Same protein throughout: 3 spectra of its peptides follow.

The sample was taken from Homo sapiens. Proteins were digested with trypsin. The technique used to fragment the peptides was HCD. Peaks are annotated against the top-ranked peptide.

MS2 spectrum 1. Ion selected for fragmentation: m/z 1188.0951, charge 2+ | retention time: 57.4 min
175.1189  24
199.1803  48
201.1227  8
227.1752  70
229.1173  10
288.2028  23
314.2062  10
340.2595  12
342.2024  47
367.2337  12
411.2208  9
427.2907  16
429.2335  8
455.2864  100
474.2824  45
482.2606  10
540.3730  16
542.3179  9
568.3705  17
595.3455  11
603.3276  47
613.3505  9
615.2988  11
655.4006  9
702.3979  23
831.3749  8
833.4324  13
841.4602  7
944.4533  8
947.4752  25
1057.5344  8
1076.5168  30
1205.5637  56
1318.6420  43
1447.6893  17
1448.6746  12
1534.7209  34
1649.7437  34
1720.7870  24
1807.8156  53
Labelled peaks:
m/z 175.1189: y1 +R
m/z 288.2028: y2 +L
m/z 474.2824: y3 +W
m/z 603.3276: y4 +E
m/z 702.3979: y5 +V
m/z 833.4324: y6 +M
m/z 947.4752: y7 +N
m/z 1076.5168: y8 +E
m/z 1205.5637: y9 +E
m/z 1318.6420: y10 +I
m/z 1447.6893: y11 +E
m/z 1534.7209: y12 +S
m/z 1649.7437: y13 +D
m/z 1720.7870: y14 +A
m/z 1807.8156: y15 +S
m/z 227.1752: b2 +LI
m/z 340.2595: b3 +L
m/z 455.2864: b4 +D
m/z 568.3705: b5 +I
m/z 655.4006: b6 +S
m/z 841.4602: b8 +AD
m/z 1057.5344: b10 +SE
m/z 199.1803: a2
m/z 427.2907: a4
m/z 540.3730: a5
m/z 201.1227: internal IS
m/z 229.1173: internal LD
m/z 342.2024: internal ILD
m/z 429.2335: internal LDIS
Match: LILDISADSEIEENMVEWLR (very high)

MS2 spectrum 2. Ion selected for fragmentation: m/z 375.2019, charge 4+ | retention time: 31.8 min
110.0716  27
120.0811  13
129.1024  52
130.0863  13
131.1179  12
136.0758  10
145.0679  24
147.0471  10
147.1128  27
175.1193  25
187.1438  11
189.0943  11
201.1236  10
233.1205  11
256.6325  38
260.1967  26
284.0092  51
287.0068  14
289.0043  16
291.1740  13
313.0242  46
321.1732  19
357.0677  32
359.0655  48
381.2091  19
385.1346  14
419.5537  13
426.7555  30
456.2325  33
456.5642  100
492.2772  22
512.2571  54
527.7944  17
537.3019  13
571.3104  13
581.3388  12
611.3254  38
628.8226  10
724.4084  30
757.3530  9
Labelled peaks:
m/z 175.1193: y1 +R
m/z 512.2571: y4 +HAE
m/z 256.6325: y4++
m/z 611.3254: y5 +V
m/z 724.4084: y6 +L
m/z 426.7555: y7++ +K
m/z 492.2772: y8++ +M
m/z 527.7944: y9++ +A
m/z 571.3104: y10++ +S
m/z 381.2091: y10+++
m/z 628.8226: y11++ +D
m/z 419.5537: y11+++
m/z 757.3530: b7-NH3
m/z 110.0716: Imm-H
Match: LQDSAMKLVHAER (very high)

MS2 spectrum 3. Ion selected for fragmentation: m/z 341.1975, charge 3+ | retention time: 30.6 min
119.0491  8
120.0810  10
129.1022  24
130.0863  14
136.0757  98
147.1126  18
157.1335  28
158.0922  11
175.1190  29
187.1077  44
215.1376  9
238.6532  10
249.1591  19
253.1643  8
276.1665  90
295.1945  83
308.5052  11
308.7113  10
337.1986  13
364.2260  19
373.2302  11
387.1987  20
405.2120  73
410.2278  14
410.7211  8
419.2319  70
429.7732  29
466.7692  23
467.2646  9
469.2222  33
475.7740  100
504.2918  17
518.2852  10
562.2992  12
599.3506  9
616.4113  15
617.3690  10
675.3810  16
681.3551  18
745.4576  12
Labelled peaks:
m/z 175.1190: y1 +R
m/z 276.1665: y2 +T
m/z 405.2120: y3 +E
m/z 681.3551: y5 +YL
m/z 419.2319: y6++ +R
m/z 475.7740: y7++ +L
m/z 504.2918: b4
m/z 158.0922: y1-NH3
m/z 387.1987: y3-H2O
m/z 410.2278: y6-H2O++
m/z 410.7211: y6-NH3++
m/z 466.7692: y7-H2O++
m/z 467.2646: y7-NH3++
m/z 157.1335: a2
m/z 562.2992: internal RYLE
m/z 136.0757: Imm-Y
Match: ALRYLETR (very high)

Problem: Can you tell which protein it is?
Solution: Cullin-5 (CUL5, Q93034).

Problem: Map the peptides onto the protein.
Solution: LQDSAMKLVHAER (155-167), ALRYLETR (245-252), LILDISADSEIEENMVEWLR (462-481).

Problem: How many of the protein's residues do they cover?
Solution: Coverage by residue: 41 of 780 (5%).